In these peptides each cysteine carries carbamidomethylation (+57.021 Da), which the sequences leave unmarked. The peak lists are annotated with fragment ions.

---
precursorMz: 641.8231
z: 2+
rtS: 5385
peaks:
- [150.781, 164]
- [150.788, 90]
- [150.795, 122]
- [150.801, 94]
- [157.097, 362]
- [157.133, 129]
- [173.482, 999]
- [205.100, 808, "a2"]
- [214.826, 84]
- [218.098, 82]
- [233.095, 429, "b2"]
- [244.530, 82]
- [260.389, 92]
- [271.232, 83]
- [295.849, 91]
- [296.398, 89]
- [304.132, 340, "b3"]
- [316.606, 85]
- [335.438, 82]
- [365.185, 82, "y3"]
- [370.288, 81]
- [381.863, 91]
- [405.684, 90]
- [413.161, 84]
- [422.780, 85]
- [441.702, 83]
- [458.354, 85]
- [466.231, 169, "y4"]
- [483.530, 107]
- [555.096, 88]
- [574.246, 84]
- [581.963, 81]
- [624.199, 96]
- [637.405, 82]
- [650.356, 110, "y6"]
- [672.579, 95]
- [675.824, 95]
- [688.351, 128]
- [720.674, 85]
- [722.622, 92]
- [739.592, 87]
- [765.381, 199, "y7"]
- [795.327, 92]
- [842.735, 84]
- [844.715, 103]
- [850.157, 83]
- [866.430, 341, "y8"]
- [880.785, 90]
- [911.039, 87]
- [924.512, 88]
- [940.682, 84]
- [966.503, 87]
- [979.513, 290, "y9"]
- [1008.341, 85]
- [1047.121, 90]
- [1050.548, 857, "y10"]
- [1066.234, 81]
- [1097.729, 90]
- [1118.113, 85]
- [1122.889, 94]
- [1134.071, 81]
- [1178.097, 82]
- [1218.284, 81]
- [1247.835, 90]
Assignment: TMALTDLATSMK
Match probability: 0.99
Mods: none | Molecular formula: C53H95N13O19S2 | Precursor mass error: +0.6 ppm | Matched intensity: 37% | Observed mass: 1281.632 Da | Order not fixed by the main ion series: T1-M2, L7-A8, S10-K12

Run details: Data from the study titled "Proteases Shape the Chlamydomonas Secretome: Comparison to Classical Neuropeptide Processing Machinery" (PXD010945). The sample is from Chlamydomonas reinhardtii. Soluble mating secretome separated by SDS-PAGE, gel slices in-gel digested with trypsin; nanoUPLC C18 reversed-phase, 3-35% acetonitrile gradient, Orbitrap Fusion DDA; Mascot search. Sample conditions: material: soluble secretome of mating gametes; extract: SDS-PAGE gel slice, tryptic digest. The protease here was trypsin. Acquisition details: instrument Orbitrap Fusion, fragmentation HCD.